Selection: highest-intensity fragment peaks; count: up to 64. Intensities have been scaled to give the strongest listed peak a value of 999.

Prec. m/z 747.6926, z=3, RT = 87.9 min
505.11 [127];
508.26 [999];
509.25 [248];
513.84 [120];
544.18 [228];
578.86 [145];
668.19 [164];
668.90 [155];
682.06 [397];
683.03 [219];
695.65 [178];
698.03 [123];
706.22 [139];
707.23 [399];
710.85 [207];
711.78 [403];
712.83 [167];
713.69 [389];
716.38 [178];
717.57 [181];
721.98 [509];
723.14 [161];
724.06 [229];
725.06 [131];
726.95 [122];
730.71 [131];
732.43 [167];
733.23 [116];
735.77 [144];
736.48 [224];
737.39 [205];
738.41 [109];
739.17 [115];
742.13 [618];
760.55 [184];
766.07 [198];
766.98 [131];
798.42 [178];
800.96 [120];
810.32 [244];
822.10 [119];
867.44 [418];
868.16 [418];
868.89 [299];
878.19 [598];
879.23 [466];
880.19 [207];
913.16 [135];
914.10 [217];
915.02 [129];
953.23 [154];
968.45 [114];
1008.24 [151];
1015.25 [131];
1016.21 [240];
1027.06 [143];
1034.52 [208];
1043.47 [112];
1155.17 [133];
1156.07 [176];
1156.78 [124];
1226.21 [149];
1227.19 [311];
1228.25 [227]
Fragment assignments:
* 721.98 = y_6
* 878.19 = y_8 +GV
* 1015.25 = y_9 +H
* 766.07 = b_4
* 913.16 = b_5 +F
* 1155.17 = b_7 +IE
* 1226.21 = b_8 +A
* 682.06 = b_9^2 +H
* 710.85 = b_10^2 +G
* 867.44 = b_13^2 +VVD
* 1008.24 = b_6-18
* 508.26 = y_9^2 or y_4
* 723.14 = y_6+i
Best candidate: [+229.1629]-C[+57.0215]C[+57.0215]SEFIEAHGVVDGIYR, near certain, 99%
Elemental formula: C94[13C]4H150N25[15N]O30S2 | Monoisotopic mass: 2240.0557 Da | Error: +0.1 ppm | Share of listed intensity explained: 29% | Protein: Rho GTPase-activating protein 33 (Arhgap33, Q80YF9) | Stretches of unproven order: C1-E4, I6-E7, V12-D13, G14-R17

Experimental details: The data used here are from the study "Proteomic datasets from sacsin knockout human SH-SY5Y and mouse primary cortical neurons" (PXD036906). Derived from Mus musculus. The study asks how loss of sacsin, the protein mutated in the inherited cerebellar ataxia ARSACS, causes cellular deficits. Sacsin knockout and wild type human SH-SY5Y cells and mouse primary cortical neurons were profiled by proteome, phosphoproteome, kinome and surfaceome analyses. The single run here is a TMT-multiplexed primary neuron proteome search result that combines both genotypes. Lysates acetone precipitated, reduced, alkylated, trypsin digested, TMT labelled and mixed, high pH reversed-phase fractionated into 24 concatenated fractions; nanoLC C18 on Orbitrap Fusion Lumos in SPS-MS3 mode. Digest: trypsin. Peptide fragmentation: CID. Fragments were measured at unit resolution, so match them within 0.5 m/z.